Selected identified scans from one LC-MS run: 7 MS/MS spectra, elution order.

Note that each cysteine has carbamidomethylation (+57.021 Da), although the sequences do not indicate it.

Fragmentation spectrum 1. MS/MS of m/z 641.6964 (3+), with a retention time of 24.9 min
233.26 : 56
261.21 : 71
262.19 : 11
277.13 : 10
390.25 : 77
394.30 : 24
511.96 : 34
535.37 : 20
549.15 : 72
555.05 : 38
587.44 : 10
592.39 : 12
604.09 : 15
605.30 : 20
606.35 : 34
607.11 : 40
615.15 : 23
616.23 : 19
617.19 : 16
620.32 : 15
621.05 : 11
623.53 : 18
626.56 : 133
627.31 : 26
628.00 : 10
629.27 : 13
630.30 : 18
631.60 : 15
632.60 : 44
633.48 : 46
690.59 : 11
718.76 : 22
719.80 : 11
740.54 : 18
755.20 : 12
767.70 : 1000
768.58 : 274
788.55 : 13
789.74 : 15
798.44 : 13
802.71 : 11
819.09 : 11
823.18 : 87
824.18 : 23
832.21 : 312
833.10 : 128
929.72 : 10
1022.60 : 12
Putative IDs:
- LFEPGKPPQQGQVSGLLK, probability 90%
Modified residues: none; Backbone bonds with an ion: 3 of 17; Stretches of unproven order: L1-F2, P4-K6, P7-K18
What each peak is: 626.56 [y12++]; 767.70 [y15++]; 832.21 [y16++]; 555.05 [y16+++]; 261.21 [b2]; 390.25 [b3]; 823.18 [y16-H2O++]; 233.26 [a2]

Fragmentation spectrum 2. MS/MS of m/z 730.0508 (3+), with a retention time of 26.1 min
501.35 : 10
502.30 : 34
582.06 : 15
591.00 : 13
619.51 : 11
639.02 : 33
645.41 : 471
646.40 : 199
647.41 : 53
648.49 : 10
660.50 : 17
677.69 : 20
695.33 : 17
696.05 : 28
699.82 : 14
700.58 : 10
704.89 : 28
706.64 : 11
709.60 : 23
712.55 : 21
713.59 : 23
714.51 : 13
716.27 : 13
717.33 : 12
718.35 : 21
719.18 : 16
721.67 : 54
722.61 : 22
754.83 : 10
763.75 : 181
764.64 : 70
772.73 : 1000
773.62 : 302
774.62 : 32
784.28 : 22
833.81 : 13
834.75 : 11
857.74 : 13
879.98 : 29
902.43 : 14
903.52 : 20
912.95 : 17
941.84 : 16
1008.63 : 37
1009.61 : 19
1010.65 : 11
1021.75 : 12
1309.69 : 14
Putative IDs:
- IRYPDPHTSIGDTIVYNVK, probability 90%
Modified residues: none; Backbone bonds with an ion: 3 of 18; Stretches of unproven order: I1-D5, P6-I10, G11-I14, V15-K19
What each peak is: 1008.63 [y9]; 772.73 [y14++]; 645.41 [b5]; 784.28 [b14++]; 502.30 [a4]; 763.75 [y14-H2O++ or y14-NH3++]; 646.40 [b5 isotope]; 1009.61 [y9 isotope]

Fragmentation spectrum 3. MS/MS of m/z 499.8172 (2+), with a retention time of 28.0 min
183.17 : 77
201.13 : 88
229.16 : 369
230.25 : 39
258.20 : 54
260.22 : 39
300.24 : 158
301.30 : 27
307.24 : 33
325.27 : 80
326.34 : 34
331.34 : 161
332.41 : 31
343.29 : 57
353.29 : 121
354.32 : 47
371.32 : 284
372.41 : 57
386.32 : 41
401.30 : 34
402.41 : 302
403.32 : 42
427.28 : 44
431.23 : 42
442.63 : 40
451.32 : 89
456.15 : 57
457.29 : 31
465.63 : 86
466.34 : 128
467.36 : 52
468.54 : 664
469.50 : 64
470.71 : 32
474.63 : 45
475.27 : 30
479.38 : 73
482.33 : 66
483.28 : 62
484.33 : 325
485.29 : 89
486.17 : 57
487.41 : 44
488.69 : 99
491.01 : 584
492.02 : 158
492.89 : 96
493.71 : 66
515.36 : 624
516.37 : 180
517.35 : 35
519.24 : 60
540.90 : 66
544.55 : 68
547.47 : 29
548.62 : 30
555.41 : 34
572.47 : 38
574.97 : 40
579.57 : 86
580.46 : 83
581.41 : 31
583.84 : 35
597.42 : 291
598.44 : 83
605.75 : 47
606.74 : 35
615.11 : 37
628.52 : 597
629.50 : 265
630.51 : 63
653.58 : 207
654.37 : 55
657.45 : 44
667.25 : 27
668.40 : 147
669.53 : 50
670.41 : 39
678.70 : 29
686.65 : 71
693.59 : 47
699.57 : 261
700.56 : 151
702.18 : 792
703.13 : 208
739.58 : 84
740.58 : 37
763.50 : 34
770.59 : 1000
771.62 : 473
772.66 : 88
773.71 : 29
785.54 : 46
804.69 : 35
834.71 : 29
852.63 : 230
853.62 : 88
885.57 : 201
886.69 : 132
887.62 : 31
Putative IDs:
- IDAALIAAIK, probability 99%
Modified residues: none; Backbone bonds with an ion: 9 of 9; Stretches of unproven order: none
What each peak is: 260.22 [y2]; 331.34 [y3]; 402.41 [y4]; 515.36 [y5]; 628.52 [y6]; 699.57 [y7]; 770.59 [y8]; 885.57 [y9]; 229.16 [b2]; 300.24 [b3]; 371.32 [b4]; 484.33 [b5]; 597.42 [b6]; 668.40 [b7]; 739.58 [b8]; 852.63 [b9]; 353.29 [b4-H2O]; 466.34 [b5-H2O]; 201.13 [a2]; 343.29 [a4]; 491.01 [prec-H2O++]; 372.41 [b4 isotope]; 403.32 [y4 isotope]; 467.36 [b5-H2O isotope]; 485.29 [b5 isotope]; 516.37 [y5 isotope]; 598.44 [b6 isotope]; 629.50 [y6 isotope]; 669.53 [b7 isotope]; 700.56 [y7 isotope]; 740.58 [b8 isotope]; 771.62 [y8 isotope]; 853.62 [b9 isotope]; 886.69 [y9 isotope]

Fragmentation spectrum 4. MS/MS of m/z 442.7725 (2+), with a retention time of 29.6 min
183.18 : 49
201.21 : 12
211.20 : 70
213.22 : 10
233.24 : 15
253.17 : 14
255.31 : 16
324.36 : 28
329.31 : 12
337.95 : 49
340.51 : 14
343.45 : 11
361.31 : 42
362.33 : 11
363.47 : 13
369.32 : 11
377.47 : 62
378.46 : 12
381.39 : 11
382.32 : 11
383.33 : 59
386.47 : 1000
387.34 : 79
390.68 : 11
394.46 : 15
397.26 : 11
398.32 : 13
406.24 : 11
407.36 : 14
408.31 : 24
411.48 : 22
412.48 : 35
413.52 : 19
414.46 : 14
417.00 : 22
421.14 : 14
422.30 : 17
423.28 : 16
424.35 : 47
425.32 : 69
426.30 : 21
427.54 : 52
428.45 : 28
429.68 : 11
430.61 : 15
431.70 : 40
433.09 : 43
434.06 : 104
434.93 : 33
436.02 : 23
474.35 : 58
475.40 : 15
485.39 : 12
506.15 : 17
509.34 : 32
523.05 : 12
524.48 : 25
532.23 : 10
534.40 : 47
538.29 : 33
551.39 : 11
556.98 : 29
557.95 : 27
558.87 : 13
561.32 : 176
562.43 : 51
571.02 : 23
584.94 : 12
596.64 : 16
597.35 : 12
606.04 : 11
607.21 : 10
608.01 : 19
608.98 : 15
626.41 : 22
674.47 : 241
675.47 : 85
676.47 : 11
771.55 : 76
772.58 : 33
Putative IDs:
- LPLSLWR, probability 95%
Modified residues: none; Backbone bonds with an ion: 5 of 6; Stretches of unproven order: W6-R7
What each peak is: 361.31 [y2]; 474.35 [y3]; 561.32 [y4]; 674.47 [y5]; 771.55 [y6]; 386.47 [y6++]; 211.20 [b2]; 324.36 [b3]; 524.48 [b5]; 183.18 [a2]; 383.33 [a4]; 434.06 [prec-H2O++]; 362.33 [y2 isotope]; 475.40 [y3 isotope]; 562.43 [y4 isotope]; 675.47 [y5 isotope]; 772.58 [y6 isotope]

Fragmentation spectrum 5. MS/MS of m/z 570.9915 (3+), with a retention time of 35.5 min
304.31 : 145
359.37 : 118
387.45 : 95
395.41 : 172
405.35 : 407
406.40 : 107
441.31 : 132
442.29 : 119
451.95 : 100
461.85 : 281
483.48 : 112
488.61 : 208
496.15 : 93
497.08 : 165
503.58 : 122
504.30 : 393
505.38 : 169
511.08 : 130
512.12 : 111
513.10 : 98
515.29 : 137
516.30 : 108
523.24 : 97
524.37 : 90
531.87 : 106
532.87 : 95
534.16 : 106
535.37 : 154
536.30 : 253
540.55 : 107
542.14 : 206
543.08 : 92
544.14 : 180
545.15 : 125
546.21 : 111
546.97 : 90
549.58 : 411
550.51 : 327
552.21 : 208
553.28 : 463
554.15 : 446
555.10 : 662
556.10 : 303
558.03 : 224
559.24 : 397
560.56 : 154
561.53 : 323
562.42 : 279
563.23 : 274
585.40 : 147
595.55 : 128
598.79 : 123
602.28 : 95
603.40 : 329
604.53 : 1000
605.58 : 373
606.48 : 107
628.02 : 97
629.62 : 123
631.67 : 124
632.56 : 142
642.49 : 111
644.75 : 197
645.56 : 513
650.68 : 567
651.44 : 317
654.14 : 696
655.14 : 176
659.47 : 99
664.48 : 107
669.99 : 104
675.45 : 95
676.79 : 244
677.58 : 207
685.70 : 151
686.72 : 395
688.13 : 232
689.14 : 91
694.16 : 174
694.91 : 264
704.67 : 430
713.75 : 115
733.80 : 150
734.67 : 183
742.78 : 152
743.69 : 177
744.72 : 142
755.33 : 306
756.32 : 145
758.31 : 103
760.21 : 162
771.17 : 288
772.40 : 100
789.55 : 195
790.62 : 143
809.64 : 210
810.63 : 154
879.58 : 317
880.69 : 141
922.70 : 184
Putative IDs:
- VAAAGATPAVLWVVTER, probability 90%
Modified residues: none; Backbone bonds with an ion: 8 of 16; Stretches of unproven order: V1-A2, A3-A6, T7-V10, E16-R17
What each peak is: 304.31 [y2]; 504.30 [y4]; 603.40 [y5]; 789.55 [y6]; 771.17 [y15++]; 441.31 [b6]; 809.64 [b10]; 922.70 [b11]; 461.85 [b11++]; 555.10 [b12++]; 604.53 [b13++]; 654.14 [b14++]; 704.67 [b15++]; 405.35 [y3 or b10++]; 585.40 [y10++ or y5-H2O]; 505.38 [y4 isotope]

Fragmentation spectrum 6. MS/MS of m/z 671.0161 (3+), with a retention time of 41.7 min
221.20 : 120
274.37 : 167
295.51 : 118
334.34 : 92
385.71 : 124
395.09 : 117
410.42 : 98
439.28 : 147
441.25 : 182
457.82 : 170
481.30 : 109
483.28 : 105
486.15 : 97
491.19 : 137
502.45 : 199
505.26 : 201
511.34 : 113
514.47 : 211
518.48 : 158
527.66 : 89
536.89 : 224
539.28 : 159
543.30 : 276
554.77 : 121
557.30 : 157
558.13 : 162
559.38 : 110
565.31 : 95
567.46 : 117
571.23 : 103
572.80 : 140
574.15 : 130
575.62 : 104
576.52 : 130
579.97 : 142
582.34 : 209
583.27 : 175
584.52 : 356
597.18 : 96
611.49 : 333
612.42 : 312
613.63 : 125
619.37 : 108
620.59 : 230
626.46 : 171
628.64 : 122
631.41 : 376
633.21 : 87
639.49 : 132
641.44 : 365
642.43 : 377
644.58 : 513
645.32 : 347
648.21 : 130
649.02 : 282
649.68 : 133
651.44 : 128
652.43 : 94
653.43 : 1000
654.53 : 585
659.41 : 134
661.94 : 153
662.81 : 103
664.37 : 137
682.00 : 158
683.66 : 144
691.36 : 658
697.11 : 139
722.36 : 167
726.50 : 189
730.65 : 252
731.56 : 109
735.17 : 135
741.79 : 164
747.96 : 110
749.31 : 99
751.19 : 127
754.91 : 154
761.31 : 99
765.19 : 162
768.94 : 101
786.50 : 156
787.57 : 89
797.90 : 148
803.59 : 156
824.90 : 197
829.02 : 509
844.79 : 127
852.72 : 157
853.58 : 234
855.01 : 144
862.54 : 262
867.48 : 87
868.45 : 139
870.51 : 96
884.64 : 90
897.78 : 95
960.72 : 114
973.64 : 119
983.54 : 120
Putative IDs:
- SAEELSQHVWNVITELR, probability 90%
Modified residues: none; Backbone bonds with an ion: 6 of 16; Stretches of unproven order: A2-H8, I13-R17
What each peak is: 631.41 [y5]; 565.31 [y9++]; 642.43 [y16+++]; 491.19 [b9++]; 584.52 [b10++]; 641.44 [b11++]; 797.90 [b14++ or y13++]; 862.54 [b15++ or y14++]

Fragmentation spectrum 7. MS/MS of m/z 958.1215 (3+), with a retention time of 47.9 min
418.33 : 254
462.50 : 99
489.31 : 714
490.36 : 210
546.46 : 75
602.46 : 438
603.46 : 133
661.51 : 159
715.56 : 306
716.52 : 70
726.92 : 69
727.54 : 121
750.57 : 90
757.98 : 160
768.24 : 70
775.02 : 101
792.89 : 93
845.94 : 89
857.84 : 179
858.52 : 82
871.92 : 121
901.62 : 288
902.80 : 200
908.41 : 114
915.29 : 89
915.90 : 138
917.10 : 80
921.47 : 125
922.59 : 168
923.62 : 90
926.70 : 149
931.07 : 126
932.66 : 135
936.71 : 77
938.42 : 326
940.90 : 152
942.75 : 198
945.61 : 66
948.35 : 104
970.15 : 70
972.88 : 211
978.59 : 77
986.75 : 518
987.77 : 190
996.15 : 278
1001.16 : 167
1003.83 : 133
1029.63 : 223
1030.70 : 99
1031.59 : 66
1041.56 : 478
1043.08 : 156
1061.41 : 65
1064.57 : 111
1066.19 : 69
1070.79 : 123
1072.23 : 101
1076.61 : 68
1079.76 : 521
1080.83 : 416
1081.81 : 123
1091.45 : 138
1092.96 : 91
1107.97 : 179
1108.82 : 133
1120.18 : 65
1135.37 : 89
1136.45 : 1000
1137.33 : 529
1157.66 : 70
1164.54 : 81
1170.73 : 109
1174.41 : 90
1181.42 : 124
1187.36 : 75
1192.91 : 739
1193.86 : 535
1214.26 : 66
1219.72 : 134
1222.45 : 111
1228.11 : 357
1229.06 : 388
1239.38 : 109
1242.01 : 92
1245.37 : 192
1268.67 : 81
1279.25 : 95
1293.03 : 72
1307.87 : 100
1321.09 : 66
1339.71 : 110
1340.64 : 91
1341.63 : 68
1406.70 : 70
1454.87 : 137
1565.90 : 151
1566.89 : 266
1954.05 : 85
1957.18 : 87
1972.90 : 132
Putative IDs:
- EAIACDPYCTSALLDYGAWLLAQDR, probability 90%
Modified residues: only the fixed ones; Backbone bonds with an ion: 10 of 24; Stretches of unproven order: E1-S11, D15-Y16, G17-A18, Q23-R25
What each peak is: 418.33 [y3]; 489.31 [y4]; 602.46 [y5]; 715.56 [y6]; 901.62 [y7]; 1029.63 [y9]; 1307.87 [y11]; 1268.67 [b11]; 1339.71 [b12]; 726.92 [b13++]; 1565.90 [b14]; 922.59 [b16++]; 986.75 [b18++]; 1079.76 [b19++]; 1136.45 [b20++]; 1192.91 [b21++]; 1228.11 [b22++]; 661.51 [b12-H2O++]; 1070.79 [b19-H2O++]; 1164.54 [y20++ or b10-NH3]; 490.36 [y4 isotope]; 603.46 [y5 isotope]; 716.52 [y6 isotope]; 902.80 [y7 isotope]; 1030.70 [y9 isotope]; 1340.64 [b12 isotope]

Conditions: Biological source: Leishmania infantum. Affinity purification–mass spectrometry was used to define the interactomes of the Cullin-1-RING ligase components SKP1 and CUL1 in Leishmania infantum promastigotes. Lines expressing endogenously tagged 3xmyc-mCherry::SKP1 or 3xmyc-mCherry::CUL1 (three replicates each) were immunoprecipitated with anti-myc beads and compared to the untagged parental Cas9 T7 line (two replicates) as a negative control. Promastigote NP-40 lysates (20 mg protein) immunoprecipitated with anti-myc beads, on-bead trypsin digestion, C18 StageTip desalting; EASY-nLC PicoFrit C18 65 min gradient, Orbitrap Velos DDA top20 CID; Proteome Discoverer/Sequest. Recorded for this sample: material: promastigote cells; genotype: 3xmyc-mCherry::CUL1 tagged; treatment: anti-myc pull-down, bait CUL1; extract: anti-myc immunoprecipitate, on-bead tryptic digest. The digesting enzyme was trypsin. Acquisition: CID on LTQ Orbitrap Velos. Fragments were measured at unit resolution, so match them within 0.5 m/z.